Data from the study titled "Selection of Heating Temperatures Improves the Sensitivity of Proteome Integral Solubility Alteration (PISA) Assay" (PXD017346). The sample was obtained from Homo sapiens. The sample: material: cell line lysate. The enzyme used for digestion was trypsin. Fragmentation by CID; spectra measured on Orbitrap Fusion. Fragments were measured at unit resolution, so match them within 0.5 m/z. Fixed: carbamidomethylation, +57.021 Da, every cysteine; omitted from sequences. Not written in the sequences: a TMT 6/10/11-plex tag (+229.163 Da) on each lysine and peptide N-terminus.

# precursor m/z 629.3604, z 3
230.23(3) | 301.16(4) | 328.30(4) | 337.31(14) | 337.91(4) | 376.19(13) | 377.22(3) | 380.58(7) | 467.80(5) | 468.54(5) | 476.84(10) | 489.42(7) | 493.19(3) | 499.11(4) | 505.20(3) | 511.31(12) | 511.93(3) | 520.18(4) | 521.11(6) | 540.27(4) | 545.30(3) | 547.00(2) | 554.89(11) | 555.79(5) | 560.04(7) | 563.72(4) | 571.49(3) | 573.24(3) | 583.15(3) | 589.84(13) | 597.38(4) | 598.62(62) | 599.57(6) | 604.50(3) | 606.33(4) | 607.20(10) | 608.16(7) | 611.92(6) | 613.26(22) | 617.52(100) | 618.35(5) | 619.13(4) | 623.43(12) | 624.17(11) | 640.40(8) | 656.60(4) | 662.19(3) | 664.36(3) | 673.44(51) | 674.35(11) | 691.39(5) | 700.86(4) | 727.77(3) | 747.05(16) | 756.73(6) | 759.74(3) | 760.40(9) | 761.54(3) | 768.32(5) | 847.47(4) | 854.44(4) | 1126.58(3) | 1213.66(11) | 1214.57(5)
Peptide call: APELPNTSSSPSLK [0.99]
PTMs: only the fixed ones; Formula: C77[13C]8H142N18[15N]2O27; Calculated mass: 1885.0562 Da; Error: +1.7 ppm; Backbone bonds with an ion: 8 of 13; Source protein: Transcription factor SOX-13 (SOX13, Q9UN79); Measured neutral mass: 1885.059 Da; Order not shown by the fragments: P2-L4, P5-T7, P11-S12
Fragment assignments:
b1+	301.16
y4++	337.31
y1+	376.19
y1+ isotope	377.22
b7++	476.84
y2+	489.42
b8-H2O++	511.31
b9-H2O++	554.89
b10-H2O++	598.62
b10++	607.20
prec-H2O+++	623.43
y10++	624.17
b4+	640.40
y4+	673.44
y4+ isotope	674.35
b13-H2O++	747.05
y5+	760.40
y5+ isotope	761.54
y6+	847.47
b9+	1126.58
b10+	1213.66
b10+ isotope	1214.57